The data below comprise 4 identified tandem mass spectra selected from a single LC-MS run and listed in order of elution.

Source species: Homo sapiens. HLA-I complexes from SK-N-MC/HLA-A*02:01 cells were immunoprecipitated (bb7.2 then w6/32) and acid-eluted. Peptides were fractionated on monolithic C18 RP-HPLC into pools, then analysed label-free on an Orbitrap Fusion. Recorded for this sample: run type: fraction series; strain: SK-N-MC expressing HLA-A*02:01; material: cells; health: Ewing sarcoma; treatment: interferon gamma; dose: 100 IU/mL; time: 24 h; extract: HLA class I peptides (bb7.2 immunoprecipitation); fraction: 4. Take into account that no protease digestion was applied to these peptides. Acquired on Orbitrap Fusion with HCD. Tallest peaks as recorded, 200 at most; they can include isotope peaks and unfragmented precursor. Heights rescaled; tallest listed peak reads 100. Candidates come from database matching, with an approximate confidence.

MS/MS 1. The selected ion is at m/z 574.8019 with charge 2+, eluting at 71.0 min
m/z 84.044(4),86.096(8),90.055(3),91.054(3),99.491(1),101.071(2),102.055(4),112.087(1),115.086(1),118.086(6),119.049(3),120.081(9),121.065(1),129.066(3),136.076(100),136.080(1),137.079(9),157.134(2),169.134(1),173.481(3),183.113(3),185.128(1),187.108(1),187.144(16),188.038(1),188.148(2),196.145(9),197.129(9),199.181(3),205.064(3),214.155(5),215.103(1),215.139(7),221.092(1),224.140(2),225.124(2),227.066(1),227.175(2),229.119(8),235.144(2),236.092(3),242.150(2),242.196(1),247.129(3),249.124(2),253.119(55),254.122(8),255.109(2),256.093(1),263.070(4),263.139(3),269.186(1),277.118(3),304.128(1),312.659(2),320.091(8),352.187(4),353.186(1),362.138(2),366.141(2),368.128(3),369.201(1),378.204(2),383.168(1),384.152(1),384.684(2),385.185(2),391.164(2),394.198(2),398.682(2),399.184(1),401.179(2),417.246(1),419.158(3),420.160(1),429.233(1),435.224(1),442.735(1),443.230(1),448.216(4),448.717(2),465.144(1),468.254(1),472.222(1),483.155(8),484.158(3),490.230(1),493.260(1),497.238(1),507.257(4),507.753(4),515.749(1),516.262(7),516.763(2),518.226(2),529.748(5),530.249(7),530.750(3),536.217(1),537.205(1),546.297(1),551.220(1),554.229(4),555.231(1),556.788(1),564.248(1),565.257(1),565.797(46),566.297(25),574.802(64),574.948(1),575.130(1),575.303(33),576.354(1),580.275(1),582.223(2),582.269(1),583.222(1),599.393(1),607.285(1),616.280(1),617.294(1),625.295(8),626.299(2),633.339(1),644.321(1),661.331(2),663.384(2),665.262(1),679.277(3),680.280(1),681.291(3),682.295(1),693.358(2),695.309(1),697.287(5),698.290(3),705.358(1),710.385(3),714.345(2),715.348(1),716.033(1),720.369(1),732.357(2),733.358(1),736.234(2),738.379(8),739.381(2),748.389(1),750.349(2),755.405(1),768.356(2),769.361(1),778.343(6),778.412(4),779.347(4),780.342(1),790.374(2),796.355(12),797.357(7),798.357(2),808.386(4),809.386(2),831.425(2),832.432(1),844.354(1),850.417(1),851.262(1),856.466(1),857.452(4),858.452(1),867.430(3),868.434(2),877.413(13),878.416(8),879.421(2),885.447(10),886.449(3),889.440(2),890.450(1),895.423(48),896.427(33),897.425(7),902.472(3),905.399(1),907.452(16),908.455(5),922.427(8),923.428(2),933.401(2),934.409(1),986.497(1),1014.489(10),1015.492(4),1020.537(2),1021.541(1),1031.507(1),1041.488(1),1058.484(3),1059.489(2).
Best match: QIEDRIFEV
Conf.: 99%
Runners-up: n/a
Elemental formula: C51H81N13O17
Matched peaks:
m/z 574.802: precursor++
m/z 565.797: precursor-H2O++
m/z 575.303: precursor++ isotope
m/z 566.297: precursor-H2O++ isotope
m/z 907.452: y7
m/z 1014.489: b8-NH3
m/z 885.447: b7-NH3
m/z 120.081: immonium F
m/z 625.295: b5-NH3
m/z 229.119: y2-H2O
m/z 738.379: b6-NH3
m/z 86.096: immonium L/I
m/z 516.262: b8++
m/z 118.086: y1
m/z 214.155: a2
m/z 908.455: y7 isotope
m/z 507.753: b8-NH3++
m/z 507.257: b8-H2O++
m/z 84.044: immonium E-H2O
m/z 1015.492: b8-NH3 isotope
m/z 778.412: y6
m/z 102.055: immonium E
m/z 886.449: b7-NH3 isotope
m/z 902.472: b7
m/z 247.129: y2
m/z 101.071: a1
m/z 516.763: b8++ isotope
m/z 663.384: y5
m/z 889.440: y7-H2O
m/z 224.140: b2-H2O
m/z 225.124: b2-NH3
m/z 1020.537: y8
m/z 739.381: b6-NH3 isotope
m/z 378.204: b6++
m/z 401.179: int EDR
m/z 312.659: b5-H2O++
m/z 242.150: b2
m/z 626.299: b5-NH3 isotope
m/z 394.198: y3
m/z 443.230: b7-NH3++
m/z 442.735: b7-H2O++
m/z 1031.507: b8
m/z 112.087: immonium R-NH3
m/z 383.168: int EDR-H2O
m/z 353.186: b3-H2O
m/z 1021.541: y8 isotope
m/z 890.450: y7-H2O isotope
m/z 755.405: b6
m/z 369.201: b6-H2O++

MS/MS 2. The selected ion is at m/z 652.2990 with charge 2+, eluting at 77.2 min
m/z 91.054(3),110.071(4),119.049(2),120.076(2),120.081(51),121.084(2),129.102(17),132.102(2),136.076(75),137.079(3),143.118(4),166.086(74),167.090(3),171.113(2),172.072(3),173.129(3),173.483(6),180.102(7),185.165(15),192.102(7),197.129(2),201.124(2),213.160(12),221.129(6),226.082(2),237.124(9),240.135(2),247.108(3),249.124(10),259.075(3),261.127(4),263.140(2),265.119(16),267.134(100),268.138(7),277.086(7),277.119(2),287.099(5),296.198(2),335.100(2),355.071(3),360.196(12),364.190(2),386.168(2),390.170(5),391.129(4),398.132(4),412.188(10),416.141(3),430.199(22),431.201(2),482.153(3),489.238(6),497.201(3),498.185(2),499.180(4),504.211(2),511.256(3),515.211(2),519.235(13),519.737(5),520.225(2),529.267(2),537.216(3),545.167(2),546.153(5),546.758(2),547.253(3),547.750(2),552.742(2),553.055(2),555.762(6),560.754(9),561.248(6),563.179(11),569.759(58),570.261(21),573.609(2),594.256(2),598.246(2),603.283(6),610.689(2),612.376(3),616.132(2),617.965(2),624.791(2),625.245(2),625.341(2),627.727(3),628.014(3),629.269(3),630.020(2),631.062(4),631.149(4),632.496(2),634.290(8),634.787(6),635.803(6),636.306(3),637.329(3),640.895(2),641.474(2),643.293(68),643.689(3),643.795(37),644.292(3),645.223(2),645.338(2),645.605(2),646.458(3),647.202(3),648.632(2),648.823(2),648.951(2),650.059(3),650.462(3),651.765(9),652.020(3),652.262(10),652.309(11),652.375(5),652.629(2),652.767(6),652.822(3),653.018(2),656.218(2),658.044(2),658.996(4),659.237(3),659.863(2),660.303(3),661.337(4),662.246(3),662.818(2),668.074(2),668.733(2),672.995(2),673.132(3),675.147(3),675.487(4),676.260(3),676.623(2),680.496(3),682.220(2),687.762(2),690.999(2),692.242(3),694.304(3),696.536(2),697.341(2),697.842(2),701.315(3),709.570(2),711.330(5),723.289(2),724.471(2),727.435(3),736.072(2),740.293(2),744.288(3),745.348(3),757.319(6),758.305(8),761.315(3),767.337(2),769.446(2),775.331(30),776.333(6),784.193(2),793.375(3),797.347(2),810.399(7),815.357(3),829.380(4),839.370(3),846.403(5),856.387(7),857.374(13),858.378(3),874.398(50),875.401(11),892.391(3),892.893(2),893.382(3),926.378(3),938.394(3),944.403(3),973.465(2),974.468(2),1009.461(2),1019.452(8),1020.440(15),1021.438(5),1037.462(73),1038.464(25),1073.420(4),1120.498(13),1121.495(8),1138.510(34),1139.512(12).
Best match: VLM(+15.99)ENGDVYTF
Conf.: 99%
Runners-up: n/a
Elemental formula: C58H86N12O20S
Matched peaks:
m/z 267.134: y2
m/z 136.076: immonium Y
m/z 166.086: y1
m/z 1037.462: b9
m/z 643.293: precursor-H2O++
m/z 120.081: immonium F
m/z 874.398: b8
m/z 643.795: precursor-H2O++ isotope
m/z 1138.510: b10
m/z 775.331: b7
m/z 1038.464: b9 isotope
m/z 430.199: y3
m/z 265.119: int YT
m/z 185.165: a2
m/z 1020.440: b9-NH3
m/z 1120.498: b10-H2O
m/z 857.374: b8-NH3
m/z 213.160: b2
m/z 1139.512: b10 isotope
m/z 360.196: b3
m/z 875.401: b8 isotope
m/z 249.124: y2-H2O
m/z 412.188: y3-H2O
m/z 237.124: int YT-CO
m/z 758.305: b7-NH3
m/z 1019.452: b9-H2O
m/z 1121.495: b10-H2O isotope
m/z 268.138: y2 isotope
m/z 277.086: int M(+15.99)E
m/z 810.399: b8-CH4SO
m/z 856.387: b8-H2O
m/z 489.238: b4
m/z 603.283: b5
m/z 776.333: b7 isotope
m/z 757.319: b7-H2O
m/z 711.330: b7-CH4SO
m/z 846.403: a8
m/z 287.099: int NGD
m/z 1021.438: b9-NH3 isotope
m/z 390.170: int LM(+15.99)E
m/z 391.129: int M(+15.99)EN
m/z 1073.420: y9-H2O
m/z 261.127: int LM(+15.99)
m/z 259.075: int M(+15.99)E-H2O
m/z 815.357: y7
m/z 247.108: int YT-H2O
m/z 511.256: y4-H2O
m/z 172.072: int NG
m/z 944.403: y8
m/z 858.378: b8-NH3 isotope
m/z 644.292: precursor-H2O++ 2nd isotope
m/z 660.303: b6
m/z 701.315: y6
m/z 137.079: immonium Y isotope
m/z 167.090: y1 isotope
m/z 416.141: int ENGD
m/z 973.465: b9-CH4SO
m/z 431.201: y3 isotope
m/z 263.140: int VY
m/z 386.168: int NGDV
m/z 797.347: y7-H2O
m/z 121.084: immonium F isotope
m/z 504.211: int LM(+15.99)EN
m/z 529.267: y4
m/z 296.198: b3-CH4SO
m/z 1009.461: a9
m/z 364.190: int VYT
m/z 974.468: b9-CH4SO isotope

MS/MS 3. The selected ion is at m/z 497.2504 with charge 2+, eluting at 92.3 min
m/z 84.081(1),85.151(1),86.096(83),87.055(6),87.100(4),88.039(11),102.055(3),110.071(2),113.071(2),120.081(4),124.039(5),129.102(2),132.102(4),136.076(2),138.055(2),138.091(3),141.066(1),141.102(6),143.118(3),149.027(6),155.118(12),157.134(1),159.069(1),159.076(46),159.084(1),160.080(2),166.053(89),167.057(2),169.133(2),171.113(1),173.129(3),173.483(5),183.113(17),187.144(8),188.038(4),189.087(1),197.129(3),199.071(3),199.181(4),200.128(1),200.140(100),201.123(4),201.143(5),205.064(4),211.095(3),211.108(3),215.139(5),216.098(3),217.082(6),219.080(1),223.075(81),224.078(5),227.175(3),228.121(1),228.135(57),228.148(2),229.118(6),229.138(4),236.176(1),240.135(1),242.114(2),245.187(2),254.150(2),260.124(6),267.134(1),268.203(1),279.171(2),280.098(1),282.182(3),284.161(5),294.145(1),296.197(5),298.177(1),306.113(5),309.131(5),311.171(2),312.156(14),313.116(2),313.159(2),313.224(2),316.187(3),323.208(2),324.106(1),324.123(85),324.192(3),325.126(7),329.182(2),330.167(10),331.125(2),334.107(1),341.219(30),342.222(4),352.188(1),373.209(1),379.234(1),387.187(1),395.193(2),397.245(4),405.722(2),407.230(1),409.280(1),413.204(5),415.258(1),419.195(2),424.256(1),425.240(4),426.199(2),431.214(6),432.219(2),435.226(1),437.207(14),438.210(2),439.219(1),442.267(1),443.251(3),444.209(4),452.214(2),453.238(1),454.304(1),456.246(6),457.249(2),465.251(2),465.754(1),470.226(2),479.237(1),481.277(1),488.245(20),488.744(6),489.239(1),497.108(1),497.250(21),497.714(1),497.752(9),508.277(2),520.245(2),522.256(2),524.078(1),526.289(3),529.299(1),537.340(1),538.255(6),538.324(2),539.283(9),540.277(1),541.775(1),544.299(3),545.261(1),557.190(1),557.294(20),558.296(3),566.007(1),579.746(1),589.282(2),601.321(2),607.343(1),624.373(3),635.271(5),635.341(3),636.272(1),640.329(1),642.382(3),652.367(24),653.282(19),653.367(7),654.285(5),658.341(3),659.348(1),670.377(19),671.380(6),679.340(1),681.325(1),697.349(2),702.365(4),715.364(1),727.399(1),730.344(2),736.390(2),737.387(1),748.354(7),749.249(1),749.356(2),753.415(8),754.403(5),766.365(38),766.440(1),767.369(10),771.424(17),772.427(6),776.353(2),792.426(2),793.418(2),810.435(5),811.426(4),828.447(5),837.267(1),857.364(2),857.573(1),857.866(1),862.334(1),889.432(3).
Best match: NLIDTITGM(+15.99)
Conf.: 99%
Runners-up: n/a
Elemental formula: C41H72N10O16S
Matched peaks:
m/z 200.140: a2
m/z 166.053: y1
m/z 324.123: y3
m/z 86.096: immonium L/I
m/z 223.075: y2
m/z 228.135: b2
m/z 159.076: y2-CH4SO
m/z 766.365: y7
m/z 341.219: b3
m/z 652.367: b6-H2O
m/z 497.250: precursor++
m/z 488.245: precursor-H2O++
m/z 557.294: b5
m/z 670.377: b6
m/z 653.282: y6
m/z 771.424: b7
m/z 312.156: int IDT-H2O
m/z 437.207: y4
m/z 88.039: immonium D
m/z 330.167: int IDT
m/z 767.369: y7 isotope
m/z 497.752: precursor++ isotope
m/z 539.283: b5-H2O
m/z 753.415: b7-H2O
m/z 187.144: int TI-CO
m/z 748.354: y7-H2O
m/z 653.367: b6-H2O isotope
m/z 325.126: y3 isotope
m/z 671.380: b6 isotope
m/z 456.246: b4
m/z 260.124: y3-CH4SO
m/z 229.118: int ID
m/z 488.744: precursor-H2O++ isotope
m/z 217.082: int DT
m/z 431.214: int DTIT
m/z 538.255: y5
m/z 772.427: b7 isotope
m/z 87.055: a1
m/z 754.403: b7-NH3
m/z 306.113: y3-H2O
m/z 810.435: b8-H2O
m/z 215.139: int TI
m/z 201.143: a2 isotope
m/z 654.285: y6 isotope
m/z 635.271: y6-H2O
m/z 828.447: b8
m/z 224.078: y2 isotope
m/z 342.222: b3 isotope
m/z 205.064: y2-H2O
m/z 229.138: b2 isotope
m/z 201.123: int ID-CO
m/z 199.181: int LI-CO
m/z 702.365: y7-CH4SO
m/z 87.100: immonium L/I isotope
m/z 811.426: b8-NH3
m/z 324.192: b3-NH3
m/z 211.108: b2-NH3
m/z 642.382: a6
m/z 558.296: b5 isotope
m/z 102.055: y1-CH4SO
m/z 197.129: int TI-H2O
m/z 316.187: int TIT
m/z 199.071: int DT-H2O
m/z 443.251: int LIDT
m/z 227.175: int LI
m/z 313.224: a3
m/z 438.210: y4 isotope
m/z 465.251: precursor-CH4SO++
m/z 160.080: y2-CH4SO isotope
m/z 167.057: y1 isotope
m/z 432.219: int DTIT isotope
m/z 457.249: b4 isotope
m/z 323.208: b3-H2O
m/z 419.195: y4-H2O
m/z 589.282: y6-CH4SO
m/z 749.356: y7-H2O isotope
m/z 520.245: y5-H2O
m/z 313.159: int IDT-H2O isotope
m/z 465.754: precursor-CH4SO++ isotope
m/z 439.219: b4-NH3
m/z 189.087: int DT-CO
m/z 529.299: a5
m/z 636.272: y6-H2O isotope
m/z 373.209: y4-CH4SO
m/z 298.177: int TIT-H2O

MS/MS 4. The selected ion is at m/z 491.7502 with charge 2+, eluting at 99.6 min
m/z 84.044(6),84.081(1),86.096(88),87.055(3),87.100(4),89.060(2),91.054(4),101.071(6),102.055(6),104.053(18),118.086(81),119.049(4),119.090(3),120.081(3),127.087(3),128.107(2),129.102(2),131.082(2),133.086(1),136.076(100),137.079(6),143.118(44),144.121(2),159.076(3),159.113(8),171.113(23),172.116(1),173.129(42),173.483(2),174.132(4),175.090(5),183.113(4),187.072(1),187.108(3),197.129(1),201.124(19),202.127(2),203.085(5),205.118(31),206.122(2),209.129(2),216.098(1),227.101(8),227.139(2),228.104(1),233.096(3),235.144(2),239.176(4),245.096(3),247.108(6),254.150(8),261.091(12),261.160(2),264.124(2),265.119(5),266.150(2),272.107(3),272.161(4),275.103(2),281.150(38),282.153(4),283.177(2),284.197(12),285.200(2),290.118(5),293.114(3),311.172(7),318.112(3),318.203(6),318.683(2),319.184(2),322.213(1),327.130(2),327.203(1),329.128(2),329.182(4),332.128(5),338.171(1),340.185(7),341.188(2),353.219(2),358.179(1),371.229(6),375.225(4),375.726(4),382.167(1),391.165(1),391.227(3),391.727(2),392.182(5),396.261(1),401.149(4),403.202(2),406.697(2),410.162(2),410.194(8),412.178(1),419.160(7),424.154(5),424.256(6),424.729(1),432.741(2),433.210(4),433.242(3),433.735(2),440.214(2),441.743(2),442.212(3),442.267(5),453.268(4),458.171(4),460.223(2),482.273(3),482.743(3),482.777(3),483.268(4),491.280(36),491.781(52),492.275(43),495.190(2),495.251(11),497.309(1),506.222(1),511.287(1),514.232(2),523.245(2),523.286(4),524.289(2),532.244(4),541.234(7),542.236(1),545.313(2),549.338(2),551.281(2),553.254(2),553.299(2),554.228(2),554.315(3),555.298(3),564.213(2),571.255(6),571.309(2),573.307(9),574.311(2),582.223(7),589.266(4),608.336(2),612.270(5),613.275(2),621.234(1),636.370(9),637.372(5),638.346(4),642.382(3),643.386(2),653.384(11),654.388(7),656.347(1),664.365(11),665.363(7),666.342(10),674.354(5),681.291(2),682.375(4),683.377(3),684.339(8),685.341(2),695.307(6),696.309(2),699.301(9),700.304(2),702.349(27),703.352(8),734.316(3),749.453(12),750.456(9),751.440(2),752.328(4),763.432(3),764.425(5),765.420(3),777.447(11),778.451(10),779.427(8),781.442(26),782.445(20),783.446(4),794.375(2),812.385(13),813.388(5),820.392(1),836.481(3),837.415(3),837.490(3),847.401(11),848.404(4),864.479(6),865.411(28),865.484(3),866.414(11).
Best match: GLLSAMEYV
Conf.: 99%
Runners-up: n/a
Elemental formula: C44H71N9O14S
Matched peaks:
m/z 136.076: immonium Y
m/z 86.096: immonium L/I
m/z 118.086: y1
m/z 143.118: a2
m/z 173.129: int LS-CO
m/z 281.150: y2
m/z 865.411: b8
m/z 702.349: b7
m/z 171.113: b2
m/z 201.124: int LS
m/z 104.053: immonium M
m/z 812.385: y7
m/z 284.197: b3
m/z 261.091: int ME
m/z 866.414: b8 isotope
m/z 847.401: b8-H2O
m/z 699.301: y6
m/z 573.307: b6
m/z 410.194: y3
m/z 684.339: b7-H2O
m/z 254.150: int LSA-H2O
m/z 703.352: b7 isotope
m/z 419.160: int SAME
m/z 541.234: y4
m/z 424.256: b5-H2O
m/z 371.229: b4
m/z 102.055: immonium E
m/z 137.079: immonium Y isotope
m/z 84.044: immonium E-H2O
m/z 392.182: y3-H2O
m/z 265.119: int EY-CO
m/z 175.090: int AM-CO
m/z 813.388: y7 isotope
m/z 442.267: b5
m/z 424.154: int MEY
m/z 203.085: int AM
m/z 332.128: int AME
m/z 612.270: y5
m/z 674.354: a7
m/z 290.118: int SAM
m/z 183.113: int LS-H2O
m/z 174.132: int LS-CO isotope
m/z 272.161: int LSA
m/z 282.153: y2 isotope
m/z 87.100: immonium L/I isotope
m/z 848.404: b8-H2O isotope
m/z 837.415: a8
m/z 555.298: b6-H2O
m/z 293.114: int EY
m/z 159.076: int SA
m/z 233.096: int ME-CO
m/z 272.107: int SAM-H2O
m/z 119.090: y1 isotope
m/z 482.743: precursor-H2O++
m/z 275.103: int EY-H2O
m/z 700.304: y6 isotope
m/z 495.190: int AMEY
m/z 403.202: int LSAM
m/z 685.341: b7-H2O isotope
m/z 144.121: a2 isotope
m/z 545.313: a6
m/z 574.311: b6 isotope
m/z 681.291: y6-H2O
m/z 353.219: b4-H2O
m/z 794.375: y7-H2O
m/z 613.275: y5 isotope
m/z 202.127: int LS isotope
m/z 131.082: int SA-CO
m/z 285.200: b3 isotope
m/z 172.116: b2 isotope
m/z 542.236: y4 isotope